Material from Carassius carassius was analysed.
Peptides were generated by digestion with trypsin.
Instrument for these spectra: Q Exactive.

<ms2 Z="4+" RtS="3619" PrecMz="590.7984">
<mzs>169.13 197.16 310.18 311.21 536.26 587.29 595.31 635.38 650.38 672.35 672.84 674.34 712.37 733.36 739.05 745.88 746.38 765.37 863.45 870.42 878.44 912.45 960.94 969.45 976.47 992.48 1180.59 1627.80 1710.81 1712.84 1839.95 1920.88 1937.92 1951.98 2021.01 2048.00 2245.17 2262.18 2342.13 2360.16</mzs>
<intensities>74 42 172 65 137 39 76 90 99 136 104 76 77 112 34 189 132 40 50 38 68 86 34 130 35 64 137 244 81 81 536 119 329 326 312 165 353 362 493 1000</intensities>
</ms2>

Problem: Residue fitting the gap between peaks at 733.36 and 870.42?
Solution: Between the peaks lies a gap of 137.06, matching histidine (H), for which the residue mass is 137.06.

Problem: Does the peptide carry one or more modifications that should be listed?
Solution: Yes (phosphorylation on S3).

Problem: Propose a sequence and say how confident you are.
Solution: KIS(ph)PVQHFHRPDMGINIYK
Estimated confidence: firm, 99%
Alternative assignments: none

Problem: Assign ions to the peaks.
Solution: 310.18 -> y2 | 650.38 -> y5 | 672.35 -> y11^2+ | 745.88 -> y12^2+ | 1627.80 -> y13 | 878.44 -> y14^2+ | 1951.98 -> y16 | 733.36 -> b6 | 870.42 -> b7 | 1710.81 -> b14 | 912.45 -> b15^2+ | 1937.92 -> b16 | 969.45 -> b16^2+ | 595.31 -> y10-NH3^2+ | 2021.01 -> y17-H3PO4 | 311.21 -> b3-H3PO4 | 587.29 -> b5-H2O | 635.38 -> b6-H3PO4 | 863.45 -> b15-H3PO4^2+ | 1839.95 -> b16-H3PO4 | 1920.88 -> b16-NH3 | 960.94 -> b16-NH3^2+ | 1180.59 -> parent^2+ | 2360.16 -> parent

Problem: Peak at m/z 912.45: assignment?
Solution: The peak at m/z 912.45 comes from b15^2+, that is, the first 15 residues (KISPVQHFHRPDMGI), charge 2+.

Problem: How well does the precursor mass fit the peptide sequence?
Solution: With a calculated m/z of 590.7988, the error comes to -0.7 ppm.

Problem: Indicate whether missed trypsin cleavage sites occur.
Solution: Missed cleavages: 1; C-terminal to K1.

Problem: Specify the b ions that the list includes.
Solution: b6, b7, b14, b15 and b16.